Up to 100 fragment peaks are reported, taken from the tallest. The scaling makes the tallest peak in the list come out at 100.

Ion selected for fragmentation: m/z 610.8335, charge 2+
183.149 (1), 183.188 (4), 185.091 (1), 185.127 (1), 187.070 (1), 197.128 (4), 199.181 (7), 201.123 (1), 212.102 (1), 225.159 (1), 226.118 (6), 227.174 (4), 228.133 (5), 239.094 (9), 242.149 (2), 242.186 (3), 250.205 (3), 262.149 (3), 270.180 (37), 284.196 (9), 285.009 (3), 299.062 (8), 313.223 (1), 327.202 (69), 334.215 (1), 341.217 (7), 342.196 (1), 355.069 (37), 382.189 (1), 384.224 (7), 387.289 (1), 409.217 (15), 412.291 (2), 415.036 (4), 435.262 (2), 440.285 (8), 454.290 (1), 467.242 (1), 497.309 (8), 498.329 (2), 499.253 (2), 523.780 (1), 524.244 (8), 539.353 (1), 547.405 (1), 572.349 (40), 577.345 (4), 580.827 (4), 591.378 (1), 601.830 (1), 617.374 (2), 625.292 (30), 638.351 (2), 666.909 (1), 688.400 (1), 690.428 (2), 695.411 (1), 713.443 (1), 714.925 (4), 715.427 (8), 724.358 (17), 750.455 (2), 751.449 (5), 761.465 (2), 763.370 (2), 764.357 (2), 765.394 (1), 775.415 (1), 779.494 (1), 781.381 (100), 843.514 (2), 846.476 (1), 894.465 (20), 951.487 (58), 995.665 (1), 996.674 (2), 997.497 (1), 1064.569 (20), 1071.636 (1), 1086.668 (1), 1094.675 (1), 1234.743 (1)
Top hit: (carb)-LLGLGVTDFSR [0.99]
Modified residues: carbamylation on the N-terminus
Chemical formula: C54H89N15O17
Mass error: -3.0 ppm
Matched intensity: 67%
Cleavages seen: 9 of 10
Protein match: Myosin-14 (MYH14, Q7Z406)
Residues: 403-413
Taxon: Homo sapiens
Order not fixed by the main ion series: S10-R11
Assigned peaks: 201.12 internal VT, 228.13 internal GLG, 242.19 a2, 262.15 y2, 270.18 b2, 284.20 internal LGL, 327.20 b3, 341.22 internal LGLG, 382.19 y7-H2O 2+, 409.22 y3, 412.29 a4, 440.29 b4, 467.24 y9-H2O 2+, 497.31 b5, 523.78 y10-H2O 2+, 524.24 y4, 601.83 parent-H2O 2+, 625.29 y5, 724.36 y6, 763.37 y7-H2O, 764.36 y7-NH3, 781.38 y7, 894.47 y8, 951.49 y9, 1064.57 y10

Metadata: The sample is from Homo sapiens. Sample conditions: strain: BT-474; material: cultured breast cancer cells; extract: full proteome, hydrophilic strong anion exchange fractionation; fraction: 8. Peptides were generated by digestion with trypsin. These are HCD spectra.